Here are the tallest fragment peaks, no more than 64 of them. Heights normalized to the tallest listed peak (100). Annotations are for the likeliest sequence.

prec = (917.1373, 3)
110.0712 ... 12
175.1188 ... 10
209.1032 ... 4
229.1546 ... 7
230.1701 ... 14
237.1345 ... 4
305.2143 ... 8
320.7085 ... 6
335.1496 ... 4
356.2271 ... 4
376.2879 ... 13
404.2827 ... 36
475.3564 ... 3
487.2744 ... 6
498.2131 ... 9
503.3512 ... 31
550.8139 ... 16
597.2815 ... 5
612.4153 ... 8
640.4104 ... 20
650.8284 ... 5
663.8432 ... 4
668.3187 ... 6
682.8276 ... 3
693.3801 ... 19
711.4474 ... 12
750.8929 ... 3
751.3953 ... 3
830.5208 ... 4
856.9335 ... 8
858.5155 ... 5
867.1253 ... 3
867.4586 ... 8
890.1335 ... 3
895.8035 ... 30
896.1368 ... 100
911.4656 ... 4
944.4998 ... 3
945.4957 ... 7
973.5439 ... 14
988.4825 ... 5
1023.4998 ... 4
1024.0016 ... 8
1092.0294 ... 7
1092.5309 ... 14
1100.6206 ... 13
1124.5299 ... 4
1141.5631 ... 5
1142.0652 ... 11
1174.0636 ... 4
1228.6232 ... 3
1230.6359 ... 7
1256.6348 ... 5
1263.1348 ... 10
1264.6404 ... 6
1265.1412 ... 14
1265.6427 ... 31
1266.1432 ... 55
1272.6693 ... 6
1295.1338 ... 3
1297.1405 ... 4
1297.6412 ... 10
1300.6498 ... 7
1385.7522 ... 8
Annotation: {"175.1188": "y1+", "335.1496": "y2+", "498.2131": "y3+", "597.2815": "y4+", "668.3187": "y5+", "1100.6206": "y6+", "550.8139": "y6++", "1272.6693": "y8+", "1385.7522": "y9+", "693.3801": "y9++", "750.8929": "y10++", "404.2827": "b1+", "503.3512": "b2+", "640.4104": "b3+", "320.7085": "b3++", "711.4474": "b4+", "356.2271": "b4++", "858.5155": "b5+", "973.5439": "b6+", "487.2744": "b6++", "682.8276": "b9++", "1300.6498": "b9-CH4SO+", "376.2879": "a1+", "475.3564": "a2+", "612.4153": "a3+", "830.5208": "a5+", "895.8035": "precursor-CH4SO+++", "911.4656": "precursor-NH3+++", "110.0712": "imm(H)", "305.2143": "intact tag", "751.3953": "y10++ isotope"}
Matches:
- [+304.2071]-VVHAFDM[+15.9949]EDLGDK[+304.2071]AVYC[+57.0215]R [confident]
Modified residues: a TMTpro tag on the N-terminus, oxidation on M7, a TMTpro tag on K13 and carbamidomethylation on C17
Mass error: +1.5 ppm
Cleavages seen: 15 of 17
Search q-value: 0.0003
Source protein: CDGSH iron-sulfur domain-containing protein 1 (Cisd1, Q91WS0)
Position in protein: 56-73
Protein's organism: Mus musculus
Residues the ladder does not order: M7-E8, G11-D12

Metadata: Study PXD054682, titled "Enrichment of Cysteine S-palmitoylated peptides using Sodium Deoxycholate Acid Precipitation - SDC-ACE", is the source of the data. The study's record names Acyrthosiphon pisum and Mus musculus. The study introduces SDC-ACE, an enrichment method for S-palmitoylated peptides based on their co-precipitation with sodium deoxycholate under acidic conditions. It is applied to mouse brain, to six mouse tissues compared by TMTpro labelling, and to brains of diabetic db/db mice versus wild type. The sample: material: tissue membrane protein fraction (pooled TMT mix of six tissues); tmt channels: kidney, heart, brain, liver, brown adipose tissue, white adipose tissue (2 replicates each), tissue mixture; extract: SDC-ACE enriched de-palmitoylated peptides; method: TMTpro labelling, high pH RP fractionation, Orbitrap Exploris 480, HCD; fraction: high pH fraction 05. The enzyme used for digestion was trypsin. Fragmentation mode: HCD.